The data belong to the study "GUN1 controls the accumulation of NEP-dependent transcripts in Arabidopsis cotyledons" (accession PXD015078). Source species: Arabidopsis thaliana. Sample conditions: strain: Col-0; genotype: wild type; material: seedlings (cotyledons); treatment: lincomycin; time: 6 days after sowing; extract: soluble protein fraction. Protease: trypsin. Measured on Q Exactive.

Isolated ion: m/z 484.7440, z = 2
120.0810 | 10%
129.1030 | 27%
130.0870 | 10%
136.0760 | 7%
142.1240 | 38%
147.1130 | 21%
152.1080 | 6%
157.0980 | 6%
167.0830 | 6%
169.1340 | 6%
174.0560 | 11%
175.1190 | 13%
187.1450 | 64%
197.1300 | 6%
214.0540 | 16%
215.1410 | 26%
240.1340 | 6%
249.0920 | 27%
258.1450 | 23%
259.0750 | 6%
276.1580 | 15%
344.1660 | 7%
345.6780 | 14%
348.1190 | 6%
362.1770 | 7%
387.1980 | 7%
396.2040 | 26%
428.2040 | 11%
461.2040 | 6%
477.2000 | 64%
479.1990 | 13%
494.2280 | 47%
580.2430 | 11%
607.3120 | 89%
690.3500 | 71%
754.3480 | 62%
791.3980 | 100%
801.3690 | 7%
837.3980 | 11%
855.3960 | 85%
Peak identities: y1 at 147.1130, y2 at 276.1580, y3 at 494.2280, y4 at 607.3120, y5 at 754.3480, y6 at 855.3960, y6²⁺ at 428.2040, b2 at 215.1410, b3 at 362.1770, y1-H2O at 129.1030, y1-NH3 at 130.0870, y2-H2O at 258.1450, y3-NH3 at 477.2000, y5-CH4SO at 690.3500, y6-CH4SO at 791.3980, y6-H2O at 837.3980, y6-CH4SO²⁺ at 396.2040, b2-H2O at 197.1300, b3-H2O at 344.1660, a2 at 187.1450, TM[+15.9949] internal at 249.0920, W[+31.9898]E internal at 348.1190, IW[+31.9898]E internal at 461.2040, M[+15.9949]IW[+31.9898] internal at 479.1990
Candidate sequences:
- ITM[+15.9949]IW[+31.9898]EK, 90%
PTMs: oxidation on M3 and dioxidation on W5 | Molecular formula: C43H69N9O14S | Error: +5.1 ppm | Share of listed intensity explained: 83% | Bond coverage: 6 of 6 | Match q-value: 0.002 | Measured neutral mass: 967.473 Da | Order not shown by the fragments: none